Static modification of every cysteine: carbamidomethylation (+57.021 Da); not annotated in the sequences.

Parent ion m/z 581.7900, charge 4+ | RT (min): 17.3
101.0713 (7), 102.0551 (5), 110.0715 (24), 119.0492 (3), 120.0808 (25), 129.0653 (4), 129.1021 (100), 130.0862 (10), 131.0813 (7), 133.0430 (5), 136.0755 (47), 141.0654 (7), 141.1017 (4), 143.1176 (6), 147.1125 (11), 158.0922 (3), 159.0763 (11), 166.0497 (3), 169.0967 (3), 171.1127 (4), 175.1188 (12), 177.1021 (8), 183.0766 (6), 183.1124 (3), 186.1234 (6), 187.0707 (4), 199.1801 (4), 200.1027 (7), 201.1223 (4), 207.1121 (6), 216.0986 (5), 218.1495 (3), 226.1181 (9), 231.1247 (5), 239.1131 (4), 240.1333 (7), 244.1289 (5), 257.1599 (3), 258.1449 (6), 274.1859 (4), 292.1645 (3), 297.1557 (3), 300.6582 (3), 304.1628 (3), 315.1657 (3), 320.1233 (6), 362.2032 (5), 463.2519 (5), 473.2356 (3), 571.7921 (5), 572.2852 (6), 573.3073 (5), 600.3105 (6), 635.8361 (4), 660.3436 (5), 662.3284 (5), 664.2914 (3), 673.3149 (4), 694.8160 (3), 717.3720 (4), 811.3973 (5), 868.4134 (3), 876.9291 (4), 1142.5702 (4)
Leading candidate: ADKSAVGFDYKGEVEKHTSQK (strong, 90%)
Modifications: none; Chemical formula: C101H158N28O35; Monoisotopic mass: 2323.1444 Da; Error: -5.8 ppm; Intensity explained: 63%; Backbone bonds with an ion: 11 of 20; Protein's organism: Homo sapiens; Order taken from the database: A1-D2, S4-A5, G7-D9, G12-K16, S19-Q20
Identified fragments:
immonium Q	101.0713
immonium E	102.0551
immonium H	110.0715
immonium F	120.0808
y1-H2O	129.1021
y1-NH3	130.0862
immonium Y	136.0755
y1	147.1125
a2	159.0763
b2	187.0707
y2-H2O	257.1599
y2-NH3	258.1449
b3-H2O	297.1557
y5^2	300.6582
internal VGF	304.1628
b3	315.1657
internal GFD	320.1233
y3	362.2032
y4	463.2519
b5	473.2356
y10^2	571.7921
y5	600.3105
y11^2	635.8361
y12^2	717.3720
y15-NH3^2	868.4134
y15^2	876.9291
y10	1142.5702

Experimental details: Source species: Homo sapiens. Sample details: strain: HUVEC (primary human umbilical vein endothelial cells); material: endothelial cells; treatment: interleukin 1-beta; extract: cytoplasmic fraction; method: Q Exactive, data-dependent acquisition, label-free. The digest was prepared with trypsin. These are HCD spectra.